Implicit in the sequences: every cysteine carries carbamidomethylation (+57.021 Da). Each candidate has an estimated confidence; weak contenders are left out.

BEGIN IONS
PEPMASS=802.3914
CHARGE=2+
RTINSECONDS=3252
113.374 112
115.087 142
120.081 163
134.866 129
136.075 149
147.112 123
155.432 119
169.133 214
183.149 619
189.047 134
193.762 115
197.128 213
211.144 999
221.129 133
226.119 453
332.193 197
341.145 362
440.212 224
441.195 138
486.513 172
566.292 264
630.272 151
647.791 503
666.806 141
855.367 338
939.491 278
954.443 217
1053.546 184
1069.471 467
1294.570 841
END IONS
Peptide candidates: unassigned
Observed mass: 1602.768 Da

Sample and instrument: The digesting enzyme was trypsin. Instrument: Q Exactive (fragmentation by HCD).